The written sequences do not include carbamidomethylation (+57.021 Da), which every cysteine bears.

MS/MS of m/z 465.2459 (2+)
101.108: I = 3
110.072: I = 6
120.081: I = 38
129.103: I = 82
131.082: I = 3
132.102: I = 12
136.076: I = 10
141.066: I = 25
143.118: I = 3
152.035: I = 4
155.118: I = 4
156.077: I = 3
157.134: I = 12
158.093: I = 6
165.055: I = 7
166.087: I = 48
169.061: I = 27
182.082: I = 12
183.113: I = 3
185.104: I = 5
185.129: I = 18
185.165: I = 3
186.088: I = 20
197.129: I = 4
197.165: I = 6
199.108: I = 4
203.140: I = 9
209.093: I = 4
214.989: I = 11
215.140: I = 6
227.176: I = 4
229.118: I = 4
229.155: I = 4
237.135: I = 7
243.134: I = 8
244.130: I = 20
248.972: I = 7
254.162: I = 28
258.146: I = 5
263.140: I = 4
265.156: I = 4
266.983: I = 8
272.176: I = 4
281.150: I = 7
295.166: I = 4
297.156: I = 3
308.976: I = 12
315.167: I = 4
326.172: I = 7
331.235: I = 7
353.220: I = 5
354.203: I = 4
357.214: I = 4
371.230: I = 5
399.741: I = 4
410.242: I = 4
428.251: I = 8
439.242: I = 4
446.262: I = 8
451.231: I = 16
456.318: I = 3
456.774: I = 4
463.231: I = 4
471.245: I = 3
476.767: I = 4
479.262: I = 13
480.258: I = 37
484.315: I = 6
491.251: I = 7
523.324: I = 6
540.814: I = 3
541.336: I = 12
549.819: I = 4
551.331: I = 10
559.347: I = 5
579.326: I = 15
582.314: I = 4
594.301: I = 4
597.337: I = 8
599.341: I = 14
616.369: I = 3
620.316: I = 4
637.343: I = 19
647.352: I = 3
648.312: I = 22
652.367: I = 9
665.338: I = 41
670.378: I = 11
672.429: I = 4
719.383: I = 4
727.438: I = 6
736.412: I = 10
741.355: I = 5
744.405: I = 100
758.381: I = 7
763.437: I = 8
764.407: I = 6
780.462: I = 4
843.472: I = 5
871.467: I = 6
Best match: ANPRPEVF, 99%
Mass error: +0.6 ppm | Explained intensity: 39% | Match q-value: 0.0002 | Taxon: Caenorhabditis elegans | Neutral mass: 928.477 Da | Cleavage: one end was not made by the enzyme
What each peak is:
y1 166.087
y2 265.156
y4 491.251
y5 647.352
y6 744.405
b2 186.088
b4 439.242
b6 665.338
b7 764.407
b2-NH3 169.061
b6-NH3 648.312
a2 158.093
a6 637.343
a7 736.412
internal PEV 326.172
internal PRPE 480.258
internal PRPEV 579.326
immonium F 120.081

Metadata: The sample originates from Caenorhabditis elegans. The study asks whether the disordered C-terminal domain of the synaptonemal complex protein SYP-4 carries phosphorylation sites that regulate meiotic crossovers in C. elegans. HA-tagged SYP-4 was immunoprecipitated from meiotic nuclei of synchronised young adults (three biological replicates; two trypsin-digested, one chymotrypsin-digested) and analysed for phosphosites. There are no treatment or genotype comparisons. Meiotic nuclei isolated from young adults; anti-HA immunoprecipitation of SYP-4::HA, SDS-PAGE, in-gel trypsin or chymotrypsin digestion; nanoLC C18 (HSS T3) coupled to Orbitrap Fusion Lumos, positive mode, data-dependent MS/MS; Mascot search with phospho (STY). Digestion enzyme: chymotrypsin.